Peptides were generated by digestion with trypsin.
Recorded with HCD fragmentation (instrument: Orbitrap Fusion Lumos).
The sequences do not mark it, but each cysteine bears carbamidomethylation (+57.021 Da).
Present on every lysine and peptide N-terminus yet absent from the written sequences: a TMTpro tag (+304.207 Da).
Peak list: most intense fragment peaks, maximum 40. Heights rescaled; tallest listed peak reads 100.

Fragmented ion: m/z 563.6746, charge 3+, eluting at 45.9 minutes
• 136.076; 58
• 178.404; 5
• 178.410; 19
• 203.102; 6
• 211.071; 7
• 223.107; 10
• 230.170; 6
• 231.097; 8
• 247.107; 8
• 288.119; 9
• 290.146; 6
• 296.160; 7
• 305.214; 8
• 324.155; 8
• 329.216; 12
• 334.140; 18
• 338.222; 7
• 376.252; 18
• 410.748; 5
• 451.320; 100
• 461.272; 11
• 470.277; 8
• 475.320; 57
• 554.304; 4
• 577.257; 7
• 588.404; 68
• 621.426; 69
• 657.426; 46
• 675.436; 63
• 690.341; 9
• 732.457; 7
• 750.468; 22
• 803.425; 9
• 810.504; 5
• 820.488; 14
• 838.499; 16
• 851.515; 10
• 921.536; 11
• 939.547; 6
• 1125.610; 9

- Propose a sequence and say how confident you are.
  AVISYTEGLK (confident, 99%)

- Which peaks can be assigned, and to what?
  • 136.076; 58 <imm Y>
• 178.404; 5 <?>
• 178.410; 19 <?>
• 203.102; 6 <internal-TE-CO>
• 211.071; 7 <?>
• 223.107; 10 <?>
• 230.170; 6 <?>
• 231.097; 8 <internal-TE>
• 247.107; 8 <?>
• 288.119; 9 <internal-TEG>
• 290.146; 6 <?>
• 296.160; 7 <?>
• 305.214; 8 <intact tag>
• 324.155; 8 <?>
• 329.216; 12 <?>
• 334.140; 18 <?>
• 338.222; 7 <?>
• 376.252; 18 <b1>
• 410.748; 5 <?>
• 451.320; 100 <y1>
• 461.272; 11 <?>
• 470.277; 8 <?>
• 475.320; 57 <b2>
• 554.304; 4 <?>
• 577.257; 7 <?>
• 588.404; 68 <b3>
• 621.426; 69 <y3>
• 657.426; 46 <b4-H2O>
• 675.436; 63 <b4>
• 690.341; 9 <?>
• 732.457; 7 <y4-H2O>
• 750.468; 22 <y4>
• 803.425; 9 <?>
• 810.504; 5 <a5>
• 820.488; 14 <b5-H2O>
• 838.499; 16 <b5>
• 851.515; 10 <y5>
• 921.536; 11 <b6-H2O>
• 939.547; 6 <b6>
• 1125.610; 9 <b8>

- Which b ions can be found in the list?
  b1, b2, b3, b4, b5, b6 and b8.